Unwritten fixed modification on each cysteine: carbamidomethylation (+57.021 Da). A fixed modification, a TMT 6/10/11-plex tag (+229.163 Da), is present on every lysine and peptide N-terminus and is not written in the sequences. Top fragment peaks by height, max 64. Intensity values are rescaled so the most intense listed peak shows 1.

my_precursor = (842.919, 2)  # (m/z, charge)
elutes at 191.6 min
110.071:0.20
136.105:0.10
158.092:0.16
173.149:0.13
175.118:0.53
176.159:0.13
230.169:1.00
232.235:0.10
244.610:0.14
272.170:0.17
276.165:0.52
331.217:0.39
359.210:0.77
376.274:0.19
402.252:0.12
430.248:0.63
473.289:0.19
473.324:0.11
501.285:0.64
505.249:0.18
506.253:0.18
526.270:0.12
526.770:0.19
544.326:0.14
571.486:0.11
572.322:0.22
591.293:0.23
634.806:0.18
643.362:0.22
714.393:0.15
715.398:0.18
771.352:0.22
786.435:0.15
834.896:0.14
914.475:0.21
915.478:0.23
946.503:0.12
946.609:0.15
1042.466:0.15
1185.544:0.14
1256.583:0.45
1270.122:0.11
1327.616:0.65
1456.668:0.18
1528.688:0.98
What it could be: {"EAAAAAAEHESWGR": "secure"}
Chemical formula: C69[13C]4H110N21[15N]O24
Matched intensity: 53%
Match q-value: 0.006
Protein match: Flagellar associated protein (CHLRE_14g614850v5, A0A2K3CXH6)
Residues: 1956-1969
Organism: Chlamydomonas reinhardtii
Precursor neutral mass: 1683.823 Da
Ions assigned: immonium H at 110.07, y1-NH3 at 158.09, y1 at 175.12, cleaved tag at 230.17, a1 at 331.22, b1 at 359.21, a2 at 402.25, b2 at 430.25, a3 at 473.29, b3 at 501.29, y4 at 505.25, b9(2+) at 526.27, a4 at 544.33, b4 at 572.32, b5 at 643.36, b6 at 714.39, y6 at 771.35, b8 at 914.48, b8 M+1 at 915.48, y9 at 1042.47

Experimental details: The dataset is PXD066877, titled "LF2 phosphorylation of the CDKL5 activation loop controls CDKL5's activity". Species of origin: Chlamydomonas reinhardtii. Recorded for this sample: method: TMT 6-plex, Q Exactive Plus. Digestion was done with trypsin. Frag. method: HCD.